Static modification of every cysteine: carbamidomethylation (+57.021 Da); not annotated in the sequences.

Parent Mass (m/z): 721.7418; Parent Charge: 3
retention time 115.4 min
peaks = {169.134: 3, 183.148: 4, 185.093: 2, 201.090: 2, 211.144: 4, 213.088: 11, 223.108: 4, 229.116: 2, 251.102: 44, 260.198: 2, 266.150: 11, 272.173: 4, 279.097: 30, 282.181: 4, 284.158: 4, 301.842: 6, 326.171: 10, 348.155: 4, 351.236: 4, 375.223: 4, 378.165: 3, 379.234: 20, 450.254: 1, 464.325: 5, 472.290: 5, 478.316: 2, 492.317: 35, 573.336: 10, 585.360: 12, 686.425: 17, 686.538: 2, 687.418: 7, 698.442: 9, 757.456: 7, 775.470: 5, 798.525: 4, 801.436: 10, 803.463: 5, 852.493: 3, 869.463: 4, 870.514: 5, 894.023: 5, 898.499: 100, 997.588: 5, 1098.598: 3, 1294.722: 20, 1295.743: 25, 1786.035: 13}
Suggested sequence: DYVPPALLPVSIPDLTSLPR
Estimated confidence: 0.99
Runners-up: -
Mods: none
Molecular formula: C101H163N23O29
Precursor mass error: +2.2 ppm
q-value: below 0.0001
Measured neutral mass: 2162.204 Da
Order not shown by the fragments: D1-Y2, P4-L8, P9-V10, S11-I12, S17-L18, P19-R20
Marked peaks: [(183.15, "internal-LP-CO"), (185.09, "internal-PD-CO"), (211.14, "internal-LP"), (213.09, "internal-PD"), (229.12, "internal-DL"), (251.10, "a2"), (266.15, "internal-PPA"), (272.17, "y2"), (279.10, "b2"), (282.18, "internal-PAL"), (284.16, "internal-PVS"), (326.17, "internal-IPD"), (378.17, "b3"), (379.23, "internal-PPAL"), (472.29, "y4"), (492.32, "internal-PPALL"), (573.34, "y5"), (686.43, "y6"), (801.44, "y7"), (869.46, "b8"), (898.50, "y8"), (1098.60, "y10"), (1294.72, "y12"), (1786.04, "y17")]
Probably mixed in: SYPLPPPSTILAEVLPIDLK (3+), giving y2 260.20, b3 348.16, y3 375.22, y5 585.36, y6 698.44, y9 997.59

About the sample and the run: Sample from Sordaria macrospora. Sample conditions: strain: R19027 (wild type); genotype: wild type; genome: PRJNA391581; material: mycelium; time: 7 days; medium: BMM liquid medium; method: trypsin digestion, pH 8. The proteins were cleaved with trypsin.